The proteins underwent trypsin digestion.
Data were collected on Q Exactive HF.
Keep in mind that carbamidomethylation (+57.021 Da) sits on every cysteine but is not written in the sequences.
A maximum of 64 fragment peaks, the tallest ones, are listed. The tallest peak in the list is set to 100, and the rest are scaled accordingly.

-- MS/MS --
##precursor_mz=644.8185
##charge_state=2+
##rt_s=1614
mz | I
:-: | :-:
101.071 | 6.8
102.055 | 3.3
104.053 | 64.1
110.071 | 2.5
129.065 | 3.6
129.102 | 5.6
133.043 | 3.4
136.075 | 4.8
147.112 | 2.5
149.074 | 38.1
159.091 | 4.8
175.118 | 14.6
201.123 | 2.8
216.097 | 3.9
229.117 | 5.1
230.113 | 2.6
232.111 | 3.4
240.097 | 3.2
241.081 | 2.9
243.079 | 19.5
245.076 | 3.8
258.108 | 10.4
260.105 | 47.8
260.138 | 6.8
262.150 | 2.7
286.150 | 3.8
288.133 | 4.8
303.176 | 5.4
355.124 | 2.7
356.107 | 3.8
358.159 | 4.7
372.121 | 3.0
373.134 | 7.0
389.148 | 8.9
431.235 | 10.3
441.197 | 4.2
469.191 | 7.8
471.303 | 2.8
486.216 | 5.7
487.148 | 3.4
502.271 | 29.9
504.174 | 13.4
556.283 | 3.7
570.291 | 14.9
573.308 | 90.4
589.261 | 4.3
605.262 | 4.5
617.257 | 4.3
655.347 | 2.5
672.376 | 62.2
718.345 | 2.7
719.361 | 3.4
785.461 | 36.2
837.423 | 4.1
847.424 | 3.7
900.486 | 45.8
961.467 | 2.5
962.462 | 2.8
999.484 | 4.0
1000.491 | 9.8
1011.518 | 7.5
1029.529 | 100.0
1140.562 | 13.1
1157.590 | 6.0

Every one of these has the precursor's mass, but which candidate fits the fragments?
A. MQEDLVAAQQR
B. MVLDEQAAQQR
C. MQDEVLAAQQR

MQEDLVAAQQR (A).

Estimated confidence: confident
Peak assignments: 1029.529 (y9); 573.308 (y5); 104.053 (Imm-M); 672.376 (y6); 260.105 (b2); 900.486 (y8); 785.461 (y7); 502.271 (y4); 243.079 (b2-NH3); 570.291 (y10-H2O++); 175.118 (y1); 504.174 (b4); 1140.562 (y10-NH3); 258.108 (QE internal); 431.235 (y3); 389.148 (b3); 1011.518 (y9-H2O); 373.134 (QED internal); 101.071 (Imm-Q); 1157.590 (y10); 486.216 (QEDL internal); 303.176 (y2); 229.117 (DL internal); 358.159 (EDL internal); 589.261 (a5); 617.257 (b5); 286.150 (y2-NH3); 245.076 (ED internal); 556.283 (y5-NH3); 232.111 (a2); 487.148 (b4-NH3); 102.055 (Imm-E); 240.097 (QE-H2O internal); 372.121 (b3-NH3); 201.123 (DL-CO internal); 355.124 (QED-H2O internal); 230.113 (QE-CO internal); 655.347 (y6-NH3)